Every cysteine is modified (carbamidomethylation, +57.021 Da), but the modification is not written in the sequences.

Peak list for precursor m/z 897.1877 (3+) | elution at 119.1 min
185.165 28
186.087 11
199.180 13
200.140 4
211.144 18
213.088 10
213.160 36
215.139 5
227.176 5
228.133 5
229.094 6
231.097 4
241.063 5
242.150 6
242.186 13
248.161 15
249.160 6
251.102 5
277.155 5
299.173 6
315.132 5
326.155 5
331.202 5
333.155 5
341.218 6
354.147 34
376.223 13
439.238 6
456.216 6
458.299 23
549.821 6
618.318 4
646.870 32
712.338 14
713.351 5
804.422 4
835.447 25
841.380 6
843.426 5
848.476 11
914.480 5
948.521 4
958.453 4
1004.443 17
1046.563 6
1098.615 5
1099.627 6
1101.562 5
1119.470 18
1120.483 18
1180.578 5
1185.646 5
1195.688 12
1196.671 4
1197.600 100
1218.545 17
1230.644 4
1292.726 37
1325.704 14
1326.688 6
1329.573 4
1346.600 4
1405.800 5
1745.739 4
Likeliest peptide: VLYLNNNLLQVLPPHIFSGVPLTK (prob. 90%)
Chemical formula: C128H205N31O32
Calculated monoisotopic mass: 2688.5367 Da
Intensity explained: 33%
Bonds covered: 10 of 23
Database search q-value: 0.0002
From protein: SLIT and NTRK-like protein 6 (SLITRK6, Q9H5Y7)
Location: 463-486
Taxon: Homo sapiens
Residues the ladder does not order: V1-L2, L4-Q10, H15-I16, F17-V20, P21-L22, T23-K24
Fragment annotation: 185.165 is a2 | 213.160 is b2 | 248.161 is y2 | 341.218 is int(NLL) | 376.223 is b3 | 456.216 is int(LNNN) | 458.299 is y4 | 549.821 is y10^2+ | 646.870 is y12^2+ | 848.476 is y8 | 1098.615 is y10 | 1099.627 is y10 M+1 | 1185.646 is b10 | 1195.688 is y11 | 1292.726 is y12 | 1405.800 is y13
Likely co-fragmented peptide: GQELAFPLSPDWQVDYESYTWR/3 at m/z 896.42, with 186.087 is b2 | 315.132 is b3 | 712.338 is y5 | 841.380 is y6 | 1004.443 is y7 | 1119.470 is y8 | 1218.545 is y9 | 1346.600 is y10

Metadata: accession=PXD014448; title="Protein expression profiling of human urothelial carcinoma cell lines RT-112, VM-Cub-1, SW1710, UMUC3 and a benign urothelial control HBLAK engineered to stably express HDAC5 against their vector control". The sample is from Homo sapiens. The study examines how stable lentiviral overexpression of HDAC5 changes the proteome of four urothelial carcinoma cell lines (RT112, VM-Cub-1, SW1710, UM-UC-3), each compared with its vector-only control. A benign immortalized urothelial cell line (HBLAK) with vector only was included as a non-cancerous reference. Digestion was done with trypsin. Tandem mass spectra were obtained on Q Exactive by means of HCD fragmentation.